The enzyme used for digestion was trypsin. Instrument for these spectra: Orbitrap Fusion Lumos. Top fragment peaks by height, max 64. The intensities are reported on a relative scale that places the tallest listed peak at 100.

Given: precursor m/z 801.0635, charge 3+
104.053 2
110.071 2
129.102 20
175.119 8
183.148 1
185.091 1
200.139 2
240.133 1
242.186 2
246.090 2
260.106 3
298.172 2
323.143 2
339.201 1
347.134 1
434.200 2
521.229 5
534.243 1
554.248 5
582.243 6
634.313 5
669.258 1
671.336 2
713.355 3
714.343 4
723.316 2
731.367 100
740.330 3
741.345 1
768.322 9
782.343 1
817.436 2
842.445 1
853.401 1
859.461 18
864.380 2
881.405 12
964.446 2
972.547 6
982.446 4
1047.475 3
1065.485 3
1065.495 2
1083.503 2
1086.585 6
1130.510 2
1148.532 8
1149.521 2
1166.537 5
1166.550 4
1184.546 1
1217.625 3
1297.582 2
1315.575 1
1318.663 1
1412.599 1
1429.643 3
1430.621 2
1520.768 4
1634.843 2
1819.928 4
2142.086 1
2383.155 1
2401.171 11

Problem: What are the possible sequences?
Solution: VC(cam)ANHWITTTMNLKPLSGSDR
Probability correct: 99%

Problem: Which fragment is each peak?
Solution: 175.119 -> y1, 434.200 -> y4, 521.229 -> y5, 634.313 -> y6, 731.367 -> y7, 859.461 -> y8, 972.547 -> y9, 1086.585 -> y10, 1217.625 -> y11, 1318.663 -> y12, 1520.768 -> y14, 817.436 -> y15^2, 1819.928 -> y16, 2142.086 -> y19, 260.106 -> b2, 582.243 -> b5, 768.322 -> b6, 881.405 -> b7, 982.446 -> b8, 1083.503 -> b9, 1184.546 -> b10, 1315.575 -> b11, 1429.643 -> b12, 713.355 -> y7-H2O, 714.343 -> y7-NH3, 864.380 -> b7-NH3, 964.446 -> b8-H2O, 1065.495 -> b9-H2O, 1166.537 -> b10-H2O, 1297.582 -> b11-H2O, 1412.599 -> b12-NH3, 554.248 -> a5, 740.330 -> a6, 2401.171 -> precursor, 242.186 -> int(LK), 246.090 -> int(MN), 298.172 -> int(PLS), 323.143 -> int(ANH), 104.053 -> imm M, 110.071 -> imm H

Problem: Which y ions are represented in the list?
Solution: y1, y4, y5, y6, y7, y8, y9, y10, y11, y12, y14, y15, y16 and y19.

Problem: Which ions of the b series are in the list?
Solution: b2, b5, b6, b7, b8, b9, b10, b11 and b12.